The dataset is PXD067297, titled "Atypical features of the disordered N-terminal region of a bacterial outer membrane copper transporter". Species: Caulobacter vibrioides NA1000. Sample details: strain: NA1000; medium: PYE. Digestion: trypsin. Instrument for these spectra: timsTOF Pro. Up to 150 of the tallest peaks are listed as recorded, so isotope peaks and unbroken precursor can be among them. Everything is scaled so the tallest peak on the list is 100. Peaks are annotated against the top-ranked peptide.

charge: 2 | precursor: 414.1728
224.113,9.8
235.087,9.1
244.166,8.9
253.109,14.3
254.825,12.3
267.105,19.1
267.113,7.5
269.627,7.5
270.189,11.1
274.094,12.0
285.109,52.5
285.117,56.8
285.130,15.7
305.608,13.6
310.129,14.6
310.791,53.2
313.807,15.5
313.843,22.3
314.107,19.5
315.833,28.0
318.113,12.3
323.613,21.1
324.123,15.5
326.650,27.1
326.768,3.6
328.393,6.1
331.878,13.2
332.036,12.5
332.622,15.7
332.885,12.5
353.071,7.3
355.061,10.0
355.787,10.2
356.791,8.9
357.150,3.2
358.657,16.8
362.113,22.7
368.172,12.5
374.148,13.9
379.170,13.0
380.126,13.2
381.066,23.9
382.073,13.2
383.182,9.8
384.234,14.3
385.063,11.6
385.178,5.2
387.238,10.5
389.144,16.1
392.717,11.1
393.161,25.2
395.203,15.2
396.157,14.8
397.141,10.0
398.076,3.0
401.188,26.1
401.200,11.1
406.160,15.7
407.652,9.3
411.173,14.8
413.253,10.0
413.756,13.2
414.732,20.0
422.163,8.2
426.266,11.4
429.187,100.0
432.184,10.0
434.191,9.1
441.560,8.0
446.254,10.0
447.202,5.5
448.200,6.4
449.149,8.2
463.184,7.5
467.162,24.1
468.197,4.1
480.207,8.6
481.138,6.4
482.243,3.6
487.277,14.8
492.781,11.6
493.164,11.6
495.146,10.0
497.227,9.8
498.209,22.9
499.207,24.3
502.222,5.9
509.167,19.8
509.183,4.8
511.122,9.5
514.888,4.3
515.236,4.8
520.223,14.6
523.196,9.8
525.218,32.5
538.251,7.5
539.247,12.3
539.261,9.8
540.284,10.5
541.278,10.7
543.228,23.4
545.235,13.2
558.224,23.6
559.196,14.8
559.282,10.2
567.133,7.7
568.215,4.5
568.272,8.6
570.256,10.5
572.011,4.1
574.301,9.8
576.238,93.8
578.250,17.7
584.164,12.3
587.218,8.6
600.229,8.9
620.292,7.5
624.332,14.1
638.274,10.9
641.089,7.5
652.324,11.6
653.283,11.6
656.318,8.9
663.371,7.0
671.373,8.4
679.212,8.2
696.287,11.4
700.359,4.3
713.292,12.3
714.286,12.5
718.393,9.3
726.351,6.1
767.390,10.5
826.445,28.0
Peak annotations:
224.113,a2
235.087,b2-NH3
267.105,y2-H2O
285.117,y2
357.150,y6 2+
396.157,b4
432.184,y3
525.218,b5-H2O
543.228,b5
558.224,y5-H2O
576.238,y5
713.292,y6
Top hit: NHGSFHE 90%
Modified residues: none
Chemical formula: C35H46N12O12
Precursor error: -5.8 ppm
Intensity explained: 16%
Bond coverage: 4 of 6
Species: Caulobacter vibrioides
Observed mass: 826.331 Da
Termini: one end was not made by the enzyme
Order taken from the database: G3-S4, H6-E7